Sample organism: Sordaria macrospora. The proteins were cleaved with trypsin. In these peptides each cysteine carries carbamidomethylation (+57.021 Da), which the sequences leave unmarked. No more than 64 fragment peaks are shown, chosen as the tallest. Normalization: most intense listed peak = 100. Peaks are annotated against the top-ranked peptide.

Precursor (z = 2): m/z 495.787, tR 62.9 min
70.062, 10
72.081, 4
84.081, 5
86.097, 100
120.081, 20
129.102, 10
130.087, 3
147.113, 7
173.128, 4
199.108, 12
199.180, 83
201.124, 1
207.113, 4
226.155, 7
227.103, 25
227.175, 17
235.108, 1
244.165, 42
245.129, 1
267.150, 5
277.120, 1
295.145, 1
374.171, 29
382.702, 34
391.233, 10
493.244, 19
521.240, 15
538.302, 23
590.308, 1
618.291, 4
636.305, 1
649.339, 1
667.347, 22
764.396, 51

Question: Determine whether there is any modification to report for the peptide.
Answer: No, none to report.

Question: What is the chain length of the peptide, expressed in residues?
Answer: A total of 8 residues.

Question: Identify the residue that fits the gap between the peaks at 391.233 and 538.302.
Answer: Gap: 147.069 | Match: phenylalanine (F) | Residue mass: 147.068

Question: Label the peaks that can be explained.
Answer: y1 +K = 147.113, y2 +P = 244.165, y3 +F = 391.233, y4 +F = 538.302, y5 +E = 667.347, y6 +P = 764.396, y6^2 = 382.702, b2 +LL = 227.175, y1-H2O = 129.102, y1-NH3 = 130.087, y2-H2O = 226.155, y5-H2O = 649.339, a2 = 199.180, PE-CO internal = 199.108, PE internal = 227.103, FP internal = 245.129, FF-CO internal = 267.150, EF internal = 277.120, FF internal = 295.145, PEF internal = 374.171, PEFF internal = 521.240, PEFFP internal = 618.291, Imm-K-NH3 = 84.081, Imm-L/I = 86.097, Imm-F = 120.081

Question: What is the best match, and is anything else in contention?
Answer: LLPEFFPK
ID confidence: secure

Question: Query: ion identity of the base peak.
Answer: The peak at m/z 86.097 is the ion Imm-L/I, which here means the immonium ion of leucine or isoleucine.

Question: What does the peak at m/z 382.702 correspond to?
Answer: Assignment for m/z 382.702: y6^2, i.e. the last 6 residues (PEFFPK), charge 2+.

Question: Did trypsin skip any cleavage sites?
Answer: No site was missed.

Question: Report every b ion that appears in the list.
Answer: b2.